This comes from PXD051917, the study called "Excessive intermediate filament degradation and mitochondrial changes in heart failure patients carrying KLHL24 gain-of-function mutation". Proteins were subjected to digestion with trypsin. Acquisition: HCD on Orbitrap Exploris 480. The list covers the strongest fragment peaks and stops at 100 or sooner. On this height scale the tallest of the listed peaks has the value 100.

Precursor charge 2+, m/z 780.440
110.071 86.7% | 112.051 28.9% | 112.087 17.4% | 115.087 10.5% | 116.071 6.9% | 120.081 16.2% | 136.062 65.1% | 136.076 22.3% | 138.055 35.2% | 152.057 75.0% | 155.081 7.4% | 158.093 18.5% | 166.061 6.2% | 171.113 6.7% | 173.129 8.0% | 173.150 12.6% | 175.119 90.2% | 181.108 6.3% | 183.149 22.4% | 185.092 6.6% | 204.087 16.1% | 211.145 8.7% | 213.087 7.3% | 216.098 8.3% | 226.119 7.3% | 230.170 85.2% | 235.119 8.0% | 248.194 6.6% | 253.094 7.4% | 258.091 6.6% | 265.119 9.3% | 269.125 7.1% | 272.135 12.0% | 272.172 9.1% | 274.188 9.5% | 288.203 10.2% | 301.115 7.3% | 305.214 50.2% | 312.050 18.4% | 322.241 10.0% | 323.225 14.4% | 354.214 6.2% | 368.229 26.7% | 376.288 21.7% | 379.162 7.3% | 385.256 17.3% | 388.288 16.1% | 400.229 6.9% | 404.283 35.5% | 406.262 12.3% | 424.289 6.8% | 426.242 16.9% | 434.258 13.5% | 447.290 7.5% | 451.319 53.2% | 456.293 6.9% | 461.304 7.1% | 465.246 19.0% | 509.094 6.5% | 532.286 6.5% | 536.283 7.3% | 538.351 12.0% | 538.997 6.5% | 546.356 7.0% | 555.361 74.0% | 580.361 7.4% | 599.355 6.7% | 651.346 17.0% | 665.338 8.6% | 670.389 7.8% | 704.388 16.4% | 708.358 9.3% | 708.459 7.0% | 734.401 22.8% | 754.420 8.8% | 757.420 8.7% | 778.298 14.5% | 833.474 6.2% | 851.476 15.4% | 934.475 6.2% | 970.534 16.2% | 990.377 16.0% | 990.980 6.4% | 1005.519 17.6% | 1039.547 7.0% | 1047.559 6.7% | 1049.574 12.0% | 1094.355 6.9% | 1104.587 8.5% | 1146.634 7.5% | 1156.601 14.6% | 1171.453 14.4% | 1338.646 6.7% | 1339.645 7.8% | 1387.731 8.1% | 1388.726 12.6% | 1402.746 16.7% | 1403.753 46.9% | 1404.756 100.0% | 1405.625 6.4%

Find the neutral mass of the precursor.
Neutral mass = 2 × (m/z − 1.00728) = 1558.865 Da.

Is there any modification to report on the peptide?
Yes. To report: a TMTpro tag on the N-terminus.

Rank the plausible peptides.
(tmtpro)-VGENVSDVAPIR
P(correct): 0.99

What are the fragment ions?
m/z 175.119: y(1)
m/z 555.361: y(5)
m/z 305.214: cleaved tag
m/z 404.283: b(1)
m/z 368.229: y(3)-NH3
m/z 376.288: a(1)
m/z 158.093: y(1)-NH3
m/z 1005.519: b(7)
m/z 112.087: imm. R-NH3
m/z 385.256: y(3)
m/z 704.388: b(4)
m/z 970.534: y(9)
m/z 1156.601: y(11)
m/z 288.203: y(2)
m/z 757.420: y(7)
m/z 1104.587: b(8)
m/z 670.389: y(6)
m/z 301.115: internal-GEN
m/z 461.304: b(2)
m/z 456.293: y(4)

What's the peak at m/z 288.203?
The peak at m/z 288.203 comes from y(2), that is, the last 2 residues (IR), charge 1+.

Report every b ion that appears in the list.
b1, b2, b4, b7 and b8.

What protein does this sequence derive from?
Gamma-tubulin complex component 6 (TUBGCP6, Q96RT7), residues 1225 to 1236.

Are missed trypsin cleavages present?
None.